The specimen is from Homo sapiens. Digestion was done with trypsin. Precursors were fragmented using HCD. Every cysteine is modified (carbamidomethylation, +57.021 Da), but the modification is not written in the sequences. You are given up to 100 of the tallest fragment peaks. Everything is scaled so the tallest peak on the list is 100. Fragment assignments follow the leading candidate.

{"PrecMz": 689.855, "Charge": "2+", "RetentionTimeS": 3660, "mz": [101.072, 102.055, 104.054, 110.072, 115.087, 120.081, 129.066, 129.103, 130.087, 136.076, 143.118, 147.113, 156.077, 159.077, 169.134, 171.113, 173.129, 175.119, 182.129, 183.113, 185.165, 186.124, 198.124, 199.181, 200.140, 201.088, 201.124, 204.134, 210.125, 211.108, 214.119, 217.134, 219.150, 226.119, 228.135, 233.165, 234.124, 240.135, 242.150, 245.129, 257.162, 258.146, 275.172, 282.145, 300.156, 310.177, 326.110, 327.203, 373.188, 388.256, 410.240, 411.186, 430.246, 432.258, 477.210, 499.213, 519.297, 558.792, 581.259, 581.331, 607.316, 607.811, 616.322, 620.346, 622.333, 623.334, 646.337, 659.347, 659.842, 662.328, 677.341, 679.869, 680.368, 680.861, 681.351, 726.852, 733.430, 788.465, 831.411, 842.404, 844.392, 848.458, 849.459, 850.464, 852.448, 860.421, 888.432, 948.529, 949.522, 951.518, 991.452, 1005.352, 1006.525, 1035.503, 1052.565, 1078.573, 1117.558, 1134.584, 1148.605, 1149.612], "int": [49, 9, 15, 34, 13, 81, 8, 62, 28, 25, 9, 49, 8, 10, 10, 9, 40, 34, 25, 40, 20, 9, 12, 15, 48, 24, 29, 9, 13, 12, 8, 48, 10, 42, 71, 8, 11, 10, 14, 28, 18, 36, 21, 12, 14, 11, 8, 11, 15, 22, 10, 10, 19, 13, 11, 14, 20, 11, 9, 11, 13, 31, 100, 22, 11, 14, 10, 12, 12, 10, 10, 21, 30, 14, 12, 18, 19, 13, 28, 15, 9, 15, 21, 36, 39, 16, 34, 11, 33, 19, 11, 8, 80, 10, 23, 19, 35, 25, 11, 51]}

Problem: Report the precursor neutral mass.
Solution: Take the m/z, subtract 1.00728, multiply what remains by 2, and you get 1377.695 Da.

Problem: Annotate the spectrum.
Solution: y1 +K = 147.113, y2 +Q = 275.172, y3 +L = 388.256, y4 +M = 519.297, y5 +T = 620.346, y6 +L = 733.430, y7 +D = 848.458, y9 +GT = 1006.525, y10 +Q = 1134.584, y11 2+ +P = 616.322, b2 +FP = 245.129, b3 +Q = 373.188, b8 = 860.421, b9 +M = 991.452, y1-H2O = 129.103, y1-NH3 = 130.087, y2-H2O = 257.162, y2-NH3 = 258.146, y10-NH3 = 1117.558, y10-H2O 2+ = 558.792, y11-H2O 2+ = 607.316, y11-NH3 2+ = 607.811, b8-H2O = 842.404, a2 = 217.134, int PQGTD = 499.213, immonium Q = 101.072, immonium M = 104.054, immonium F = 120.081

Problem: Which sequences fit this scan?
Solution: FPQGTDLTMLQK (near certain, 99%)